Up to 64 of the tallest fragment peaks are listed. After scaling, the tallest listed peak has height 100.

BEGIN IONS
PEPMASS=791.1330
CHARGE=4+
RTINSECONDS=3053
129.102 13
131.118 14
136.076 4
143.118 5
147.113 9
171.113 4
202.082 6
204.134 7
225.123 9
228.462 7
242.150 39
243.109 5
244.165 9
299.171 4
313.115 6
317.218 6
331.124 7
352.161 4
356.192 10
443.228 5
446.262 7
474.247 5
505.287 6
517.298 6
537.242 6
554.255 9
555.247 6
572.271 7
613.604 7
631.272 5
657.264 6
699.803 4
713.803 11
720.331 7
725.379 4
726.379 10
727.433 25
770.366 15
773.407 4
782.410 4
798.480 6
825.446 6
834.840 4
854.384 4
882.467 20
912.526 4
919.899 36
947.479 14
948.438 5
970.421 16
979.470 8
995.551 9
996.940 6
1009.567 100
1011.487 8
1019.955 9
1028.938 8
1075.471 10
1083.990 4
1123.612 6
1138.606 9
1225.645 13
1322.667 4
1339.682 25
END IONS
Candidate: KASNPVEVGIQVTP[+15.9949]EDDDCLSTSSRGICPK
Posterior probability: 30%
Observed mass: 3160.503 Da
Annotated peaks: 919.899: y17^2, 882.467: b9, 970.421: y18^2, 129.102: y1-18, 1075.471: y20-17^2, 726.379: b7, 244.165: y2, 995.551: b10, 147.113: y1, 1019.955: y19^2, 613.604: y17^3, 1123.612: b11, 825.446: b8, 443.228: y4-17, 1083.990: y20^2, 299.171: b6^2

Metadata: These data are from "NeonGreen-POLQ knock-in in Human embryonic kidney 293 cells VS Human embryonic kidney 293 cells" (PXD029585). Sample source (organism): Homo sapiens. Peptides were generated by digestion with trypsin. Which instrument and fragmentation? Orbitrap Exploris 480 and HCD.